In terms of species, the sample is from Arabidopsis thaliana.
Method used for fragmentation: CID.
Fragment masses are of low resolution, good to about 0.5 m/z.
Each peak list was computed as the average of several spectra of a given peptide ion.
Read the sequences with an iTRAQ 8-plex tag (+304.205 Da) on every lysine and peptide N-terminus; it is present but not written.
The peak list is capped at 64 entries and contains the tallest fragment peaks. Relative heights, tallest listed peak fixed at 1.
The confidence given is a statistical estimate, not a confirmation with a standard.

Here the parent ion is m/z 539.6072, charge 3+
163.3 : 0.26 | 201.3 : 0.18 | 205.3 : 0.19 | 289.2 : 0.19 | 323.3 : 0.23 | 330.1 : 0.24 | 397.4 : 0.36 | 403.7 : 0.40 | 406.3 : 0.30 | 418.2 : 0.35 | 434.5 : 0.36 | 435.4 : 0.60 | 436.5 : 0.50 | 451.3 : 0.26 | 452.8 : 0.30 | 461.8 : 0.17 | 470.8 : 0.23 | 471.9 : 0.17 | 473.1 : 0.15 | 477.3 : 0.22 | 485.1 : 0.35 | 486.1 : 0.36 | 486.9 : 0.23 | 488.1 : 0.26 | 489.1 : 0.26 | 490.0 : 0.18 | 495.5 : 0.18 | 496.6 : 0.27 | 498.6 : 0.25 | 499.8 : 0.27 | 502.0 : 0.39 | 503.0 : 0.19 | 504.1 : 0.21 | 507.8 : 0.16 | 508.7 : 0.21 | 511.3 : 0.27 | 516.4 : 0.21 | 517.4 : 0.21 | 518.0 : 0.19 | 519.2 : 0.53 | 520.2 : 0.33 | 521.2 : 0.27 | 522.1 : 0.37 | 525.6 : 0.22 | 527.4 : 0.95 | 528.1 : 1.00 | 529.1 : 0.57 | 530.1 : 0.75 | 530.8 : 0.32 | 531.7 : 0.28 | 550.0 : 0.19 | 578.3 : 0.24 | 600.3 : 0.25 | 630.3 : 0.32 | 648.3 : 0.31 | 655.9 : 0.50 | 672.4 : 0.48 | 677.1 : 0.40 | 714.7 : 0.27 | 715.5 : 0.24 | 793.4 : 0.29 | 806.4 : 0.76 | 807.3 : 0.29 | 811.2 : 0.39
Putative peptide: TATVEYETENR 99%
Chemical formula: C61[13C]7H109N18[15N]O26
Calculated monoisotopic mass: 1615.7996 Da
Matched intensity: 26%
Backbone bonds with an ion: 8 of 10
From protein: Elongation factor Tu, chloroplastic (TUFA, P17745)
Protein's organism: Arabidopsis thaliana
Order not shown by the fragments: T1-A2, N10-R11
Assigned peaks:
| m/z | ion |
|---|---|
| 289.2 | y2 |
| 418.2 | y3 |
| 519.2 | y4 |
| 648.3 | y5 |
| 811.2 | y6 |
| 470.8 | y7 2+ |
| 477.3 | b2 |
| 578.3 | b3 |
| 806.4 | b5 |
| 403.7 | b5 2+ |
| 485.1 | b6 2+ |
| 550.0 | b7 2+ |
| 600.3 | b8 2+ |
| 655.9 | b9-H2O 2+ |
| 406.3 | y6 2+ or b1 |
| 807.3 | b5 M+1 |